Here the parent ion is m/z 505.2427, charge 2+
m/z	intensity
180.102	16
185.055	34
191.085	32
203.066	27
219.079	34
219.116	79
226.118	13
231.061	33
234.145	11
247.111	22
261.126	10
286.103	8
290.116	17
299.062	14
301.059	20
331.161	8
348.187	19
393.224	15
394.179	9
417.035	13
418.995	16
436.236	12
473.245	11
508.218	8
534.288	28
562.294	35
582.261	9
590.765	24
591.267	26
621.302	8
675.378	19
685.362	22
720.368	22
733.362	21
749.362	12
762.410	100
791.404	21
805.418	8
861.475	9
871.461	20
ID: M[Oxidation]AAWSVNSK [99%]
Modified residues: oxidation on M1
Calculated mass: 1008.4699 Da
Precursor mass error: +1.0 ppm
Share of listed intensity explained: 25%
Backbone bonds with an ion: 5 of 8
Protein match: Isocitrate dehydrogenase [NADP] (icd, Q8KFH5)
Taxon: Chlorobaculum tepidum
Observed mass: 1008.471 Da
Peak identities: 219.079 is b2 | 191.085 is a2 | 534.288 is y5 | 720.368 is y6 | 791.404 is y7 | 348.187 is y3 | 290.116 is b3 | 226.118 is b3-CH4SO | 234.145 is y2 | 473.245 is p-CH4SO 2+ | 331.161 is y3-NH3

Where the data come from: The material is from Chlorobaculum tepidum TLS. Sample conditions: material: whole cell lysate; time: 40 hours post incubation. The digesting enzyme was trypsin. The technique used to fragment the peptides was HCD.